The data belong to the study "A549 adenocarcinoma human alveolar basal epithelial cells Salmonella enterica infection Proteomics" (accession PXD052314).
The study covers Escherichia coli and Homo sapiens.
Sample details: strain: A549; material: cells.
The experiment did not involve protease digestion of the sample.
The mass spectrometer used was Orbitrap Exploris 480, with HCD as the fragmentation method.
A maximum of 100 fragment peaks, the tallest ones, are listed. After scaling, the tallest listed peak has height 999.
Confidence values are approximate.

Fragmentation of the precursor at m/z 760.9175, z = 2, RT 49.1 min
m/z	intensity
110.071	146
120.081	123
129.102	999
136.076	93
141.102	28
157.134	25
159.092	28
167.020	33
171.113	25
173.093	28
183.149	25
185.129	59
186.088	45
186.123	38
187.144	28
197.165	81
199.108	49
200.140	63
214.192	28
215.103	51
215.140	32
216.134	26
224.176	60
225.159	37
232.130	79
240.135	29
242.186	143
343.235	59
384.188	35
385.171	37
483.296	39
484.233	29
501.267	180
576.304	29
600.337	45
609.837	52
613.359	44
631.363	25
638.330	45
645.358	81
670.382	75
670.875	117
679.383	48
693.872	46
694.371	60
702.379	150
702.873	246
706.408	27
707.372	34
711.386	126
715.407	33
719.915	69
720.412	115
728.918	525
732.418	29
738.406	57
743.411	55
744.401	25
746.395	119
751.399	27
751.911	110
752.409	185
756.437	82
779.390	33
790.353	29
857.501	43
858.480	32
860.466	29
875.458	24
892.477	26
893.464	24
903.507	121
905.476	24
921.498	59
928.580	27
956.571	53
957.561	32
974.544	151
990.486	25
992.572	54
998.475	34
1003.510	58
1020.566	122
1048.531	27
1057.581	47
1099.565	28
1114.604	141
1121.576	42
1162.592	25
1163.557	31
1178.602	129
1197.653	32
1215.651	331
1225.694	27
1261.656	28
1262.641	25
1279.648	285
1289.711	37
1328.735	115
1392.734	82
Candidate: KLTGM(ox)AFRVPTANV
Assignment confidence: confident, 99%
PTMs: oxidation on M5 | Elemental formula: C67H113N19O19S | Backbone bonds with an ion: 12 of 13 | Precursor neutral mass: 1519.820 Da | Residues the ladder does not order: P10-T11
Matched peaks: 120.081: imm(F), 214.192: a2, 215.103: y2-NH3, 224.176: b2-H2O, 225.159: b2-NH3, 232.130: y2, 242.186: b2, 343.235: b3, 384.188: int PTAN, 483.296: b5-CH4SO, 501.267: y5, 600.337: y6, 609.837: b11++, 645.358: b12++, 702.379: b13++, 728.918: parent-CH4SO++, 751.911: parent-H2O++, 752.409: parent-NH3++, 756.437: y7, 857.501: b8-CH4SO, 903.507: y8, 921.498: b8, 956.571: b9-CH4SO, 974.544: y9, 992.572: a9, 1020.566: b9, 1057.581: y10-CH4SO, 1114.604: y11-CH4SO, 1121.576: y10, 1178.602: y11, 1215.651: y12-CH4SO, 1279.648: y12, 1289.711: b12, 1328.735: y13-CH4SO, 1392.734: y13